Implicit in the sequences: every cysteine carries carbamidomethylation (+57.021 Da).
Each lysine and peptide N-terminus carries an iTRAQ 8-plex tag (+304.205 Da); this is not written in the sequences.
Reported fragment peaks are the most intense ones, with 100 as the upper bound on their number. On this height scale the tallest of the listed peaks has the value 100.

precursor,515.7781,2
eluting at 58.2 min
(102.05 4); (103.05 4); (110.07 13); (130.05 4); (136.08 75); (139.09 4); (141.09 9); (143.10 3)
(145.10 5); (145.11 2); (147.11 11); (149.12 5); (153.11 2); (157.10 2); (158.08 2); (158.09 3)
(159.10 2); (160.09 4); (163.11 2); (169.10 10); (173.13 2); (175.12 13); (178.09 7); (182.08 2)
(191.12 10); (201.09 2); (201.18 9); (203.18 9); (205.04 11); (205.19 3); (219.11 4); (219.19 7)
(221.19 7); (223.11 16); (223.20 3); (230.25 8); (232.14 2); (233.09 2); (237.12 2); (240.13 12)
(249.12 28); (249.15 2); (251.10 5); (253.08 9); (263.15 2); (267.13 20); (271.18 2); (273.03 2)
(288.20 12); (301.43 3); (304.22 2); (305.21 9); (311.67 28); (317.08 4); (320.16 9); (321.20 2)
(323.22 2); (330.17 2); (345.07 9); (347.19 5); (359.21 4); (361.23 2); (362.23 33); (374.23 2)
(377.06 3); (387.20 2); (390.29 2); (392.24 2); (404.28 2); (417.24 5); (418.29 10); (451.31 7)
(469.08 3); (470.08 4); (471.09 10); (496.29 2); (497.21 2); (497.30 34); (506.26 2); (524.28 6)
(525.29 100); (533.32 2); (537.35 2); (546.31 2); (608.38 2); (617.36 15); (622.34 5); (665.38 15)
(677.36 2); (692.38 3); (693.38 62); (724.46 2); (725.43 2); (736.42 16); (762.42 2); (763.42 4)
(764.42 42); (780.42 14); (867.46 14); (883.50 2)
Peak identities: 267.13 y2; 506.26 y5; 362.23 b1; 525.29 b2; 622.34 b3; 693.38 b4; 764.42 b5; 102.05 y1-18; 249.12 y2-18; 320.16 y3-18; 497.30 a2; 665.38 a4; 736.42 a5; 169.10 internal PA; 191.12 internal AF-28; 219.11 internal AF; 240.13 internal PAA; 387.20 internal PAAF; 136.08 immonium Y; 305.21 intact tag
Call: GYPAAFT 85%
Modified residues: only the fixed ones | Elemental formula: C42[13C]7H71N10[15N]O13 | Error: -2.1 ppm | Explained intensity: 54% | Backbone bonds with an ion: 5 of 6 | Precursor neutral mass: 1029.542 Da | Peptide ends: one end was not made by the enzyme | Residues whose order the peaks leave open: F6-T7

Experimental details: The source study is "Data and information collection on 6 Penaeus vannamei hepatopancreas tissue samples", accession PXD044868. Organism: Penaeus vannamei. Experimental condition: material: hepatopancreas; treatment: white spot syndrome virus infection; time: 12 h post infection. Peptides were produced with trypsin as the protease. The mass spectrometer was Q Exactive HF.